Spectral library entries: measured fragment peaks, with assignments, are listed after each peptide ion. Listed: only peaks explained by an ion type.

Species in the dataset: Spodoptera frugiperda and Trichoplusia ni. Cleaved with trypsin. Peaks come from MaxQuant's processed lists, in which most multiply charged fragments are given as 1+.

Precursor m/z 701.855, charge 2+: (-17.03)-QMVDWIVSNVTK
129.102  188 <y1-18>, 130.087  153 <y1-17>, 147.113  196 <y1>, 159.092  999 <W immonium>, 215.084  35 <a2>
230.151  54 <y2-18>, 243.079  68 <b2>, 248.161  336 <y2>, 283.141  64 <internal VSN-18>, 301.150  257 <internal VSN>
314.154  107 <a3>, 342.147  140 <b3>, 347.229  87 <y3>, 400.217  44 <internal VSNV>, 401.181  51 <internal VDW>
457.175  333 <b4>, 461.273  112 <y4>, 548.304  431 <y5>, 615.259  165 <a5>, 643.254  340 <b5>
647.373  628 <y6>, 760.457  493 <y7>, 946.539  81 <y8>, 1061.560  79 <y9>
ID confidence: secure

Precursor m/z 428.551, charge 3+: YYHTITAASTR
110.072  541 <H immonium>, 112.087  57 <R-17 immonium>, 136.076  999 <Y immonium>, 145.097  122 <internal TA-28>, 158.092  144 <y1-17>
173.092  81 <internal TA>, 175.119  743 <y1>, 189.087  56 <internal ST>, 221.104  96 <internal HT-18>, 239.114  144 <internal HT>
259.140  78 <y2-17>, 276.167  115 <y2>, 299.139  83 <a2>, 301.129  220 <internal YH>, 346.174  60 <y3-17>
363.200  459 <y3>, 434.236  629 <y4>, 464.193  188 <b3>, 487.266  58 <y5-18>, 505.274  416 <y5>
547.226  112 <b4-18>, 565.239  118 <b4>, 606.322  207 <y6>
ID confidence: secure

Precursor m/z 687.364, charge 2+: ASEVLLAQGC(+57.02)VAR
131.082  53 <a2>, 141.066  192 <b2-18>, 158.093  36 <y1-17>, 159.077  146 <b2>, 175.119  283 <y1>
185.129  51 <internal LA>, 185.165  51 <internal VL-28>, 199.071  74 <internal SE-18>, 199.181  63 <internal LL-28>, 201.123  74 <internal EV-28>
213.160  92 <internal VL>, 217.082  109 <internal SE>, 227.175  59 <internal LL>, 229.117  97 <internal EV>, 246.156  75 <y2>
270.108  530 <b3-18>, 288.119  401 <b3>, 298.139  64 <internal SEV-18>, 298.212  30 <internal LLA>, 316.151  158 <internal SEV>
342.202  35 <internal EVL>, 345.224  79 <y3>, 359.193  127 <a4>, 369.177  71 <b4-18>, 387.188  239 <b4>
429.236  50 <internal SEVL>, 472.279  74 <a5>, 482.260  72 <b5-18>, 500.272  88 <b5>, 505.256  52 <y4>
562.277  339 <y5>, 673.309  87 <y6-17>, 690.335  402 <y6>, 744.344  49 <y7-17>, 761.372  999 <y7>
857.431  45 <y8-17>, 874.456  886 <y8>, 987.540  642 <y9>, 1086.610  123 <y10>
ID confidence: secure

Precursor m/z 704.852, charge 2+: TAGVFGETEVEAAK
120.081  336 <F immonium>, 129.102  481 <y1-18>, 130.086  80 <y1-17>, 145.097  451 <a2>, 147.113  159 <y1>
157.097  52 <internal GV>, 173.092  533 <b2>, 200.139  45 <y2-18>, 201.124  58 <y2-17>, 205.097  56 <internal FG>
212.103  53 <b3-18>, 218.150  78 <y2>, 228.134  56 <internal AGV>, 230.114  999 <b3>, 289.187  155 <y3>
301.187  392 <a4>, 329.182  116 <b4>, 334.139  55 <internal FGE>, 400.216  51 <y4-18>, 418.229  193 <y4>
517.300  123 <y5>, 747.391  140 <y7>, 876.433  70 <y8>, 933.451  382 <y9>, 1080.520  440 <y10>
1236.614  72 <y12>
ID confidence: secure

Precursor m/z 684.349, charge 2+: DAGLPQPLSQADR
129.066  14 <internal AG>, 143.118  71 <internal GL-28>, 158.092  17 <y1-17>, 159.076  101 <a2>, 171.113  11 <internal GL>
175.119  225 <y1>, 183.149  28 <internal LP-28>, 187.071  363 <b2>, 198.124  123 <internal PQ-28>, 201.123  17 <internal LS>
211.144  23 <internal LP>, 216.098  20 <a3>, 226.082  28 <b3-18>, 226.118  419 <internal PQ>, 244.093  837 <b3>
290.145  15 <y2>, 315.129  15 <internal QAD>, 329.182  97 <a4>, 357.176  49 <b4>, 361.183  25 <y3>
426.234  29 <internal QPLS>, 436.256  17 <internal LPQP>, 497.273  11 <internal PLSQA>, 554.292  13 <y10-17^2>, 576.273  87 <y5>
612.299  34 <internal PLSQAD>, 689.356  26 <y6>, 768.400  21 <y7-18>, 769.384  53 <y7-17>, 786.409  898 <y7>
896.458  58 <y8-18>, 897.443  37 <y8-17>, 914.469  45 <y8>, 993.509  21 <y9-18>, 994.497  88 <y9-17>
1011.521  999 <y9>
ID confidence: secure